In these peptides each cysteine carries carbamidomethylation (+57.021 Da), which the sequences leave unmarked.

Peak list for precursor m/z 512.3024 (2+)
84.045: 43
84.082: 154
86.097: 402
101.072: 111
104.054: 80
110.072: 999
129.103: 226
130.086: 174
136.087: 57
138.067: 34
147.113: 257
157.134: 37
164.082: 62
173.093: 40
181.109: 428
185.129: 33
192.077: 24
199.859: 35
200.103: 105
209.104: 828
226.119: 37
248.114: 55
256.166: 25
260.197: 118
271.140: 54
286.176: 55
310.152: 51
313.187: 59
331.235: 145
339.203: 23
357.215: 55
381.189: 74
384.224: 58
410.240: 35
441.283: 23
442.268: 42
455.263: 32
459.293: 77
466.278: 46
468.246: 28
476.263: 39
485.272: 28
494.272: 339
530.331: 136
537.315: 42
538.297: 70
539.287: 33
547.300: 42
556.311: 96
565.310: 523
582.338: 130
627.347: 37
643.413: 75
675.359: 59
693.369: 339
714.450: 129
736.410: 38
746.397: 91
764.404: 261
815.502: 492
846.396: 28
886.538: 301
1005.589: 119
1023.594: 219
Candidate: HATALAQALK
Match probability: 0.99
PTMs: none; Share of listed intensity explained: 88%; Bond coverage: 9 of 9; Measured neutral mass: 1022.590 Da; Residues the ladder does not order: none
Fragment matches:
y1: 147.113
y2: 260.197
y3: 331.235
y4: 459.293
y5: 530.331
y6: 643.413
y7: 714.450
y8: 815.502
y9: 886.538
b2: 209.104
b3: 310.152
b4: 381.189
b5: 494.272
b6: 565.310
b7: 693.369
b8: 764.404
y1-H2O: 129.103
y1-NH3: 130.086
y4-H2O: 441.283
y4-NH3: 442.268
b5-H2O: 476.263
b6-H2O: 547.300
b7-H2O: 675.359
b8-H2O: 746.397
a2: 181.109
a5: 466.278
a6: 537.315
a8: 736.410
parent: 1023.594
int(AL-CO): 157.134
int(AT): 173.093
int(AL): 185.129
int(AQ): 200.103
int(ALA): 256.166
int(AQA): 271.140
int(TAL): 286.176
int(LAQ): 313.187
int(ATAL): 357.215
int(ALAQ): 384.224
immonium Q-NH3: 84.045
immonium K-NH3: 84.082
immonium L/I: 86.097
immonium Q: 101.072
immonium H: 110.072

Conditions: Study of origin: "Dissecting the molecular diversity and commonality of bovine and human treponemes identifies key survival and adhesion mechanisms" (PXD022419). The sample: organism: Treponema phagedenis; material: cell pellet. Digestion protease: trypsin. Mass spectrometer: Q Exactive.